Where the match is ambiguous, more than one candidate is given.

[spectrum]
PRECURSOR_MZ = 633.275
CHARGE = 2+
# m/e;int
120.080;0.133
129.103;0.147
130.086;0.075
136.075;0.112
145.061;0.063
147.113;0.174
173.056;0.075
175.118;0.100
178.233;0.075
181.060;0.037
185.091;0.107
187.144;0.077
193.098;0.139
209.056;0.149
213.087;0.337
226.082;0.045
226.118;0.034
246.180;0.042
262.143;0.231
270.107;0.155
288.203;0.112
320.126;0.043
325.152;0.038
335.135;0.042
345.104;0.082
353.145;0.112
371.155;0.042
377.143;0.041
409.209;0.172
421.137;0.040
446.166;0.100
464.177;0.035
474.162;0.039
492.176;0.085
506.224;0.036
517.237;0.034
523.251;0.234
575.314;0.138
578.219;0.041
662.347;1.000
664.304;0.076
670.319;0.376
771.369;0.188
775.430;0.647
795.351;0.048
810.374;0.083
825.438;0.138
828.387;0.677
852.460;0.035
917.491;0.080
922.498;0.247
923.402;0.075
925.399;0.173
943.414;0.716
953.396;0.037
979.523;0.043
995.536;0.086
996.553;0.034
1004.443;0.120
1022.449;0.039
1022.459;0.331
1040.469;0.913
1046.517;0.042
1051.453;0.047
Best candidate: (-17.03)-QNPDGTFNFDK
Match probability: 99%
Formula: C56H76N14O20; Explained intensity: 57%; Cleavages seen: 9 of 10; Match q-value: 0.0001; Source protein: Dipeptidyl peptidase 3 (LOC113495042, A0A7E5VMK3); Protein's organism: Trichoplusia ni; Precursor neutral mass: 1264.535 Da
Annotated peaks:
m/z 120.080: immonium F
m/z 129.103: y1-18
m/z 130.086: y1-17
m/z 145.061: int(DG-28)
m/z 147.113: y1
m/z 173.056: int(DG)
m/z 185.091: int(PD-28)
m/z 209.056: b2-17
m/z 213.087: int(PD)
m/z 226.082: b2
m/z 262.143: y2
m/z 270.107: int(PDG)
m/z 371.155: int(PDGT)
m/z 377.143: int(NFD)
m/z 409.209: y3
m/z 421.137: b4-17
m/z 506.224: y4-17
m/z 523.251: y4
m/z 578.219: b6-18
m/z 670.319: y5
m/z 771.369: y6
m/z 810.374: y7-18
m/z 828.387: y7
m/z 925.399: y8-18
m/z 943.414: y8
m/z 1022.459: y9-18
m/z 1040.469: y9

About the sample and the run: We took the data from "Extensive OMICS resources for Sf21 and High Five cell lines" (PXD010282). Organisms in this study: Spodoptera frugiperda and Trichoplusia ni. Conditions of this sample: strain: High Five; material: cells; extract: tryptic peptides, high pH reversed-phase prefractionated; method: MaxQuant Andromeda peak list, HCD FTMS. Protease used: trypsin. Processing: isotope clusters collapsed and converted to charge 1; other peaks left as measured.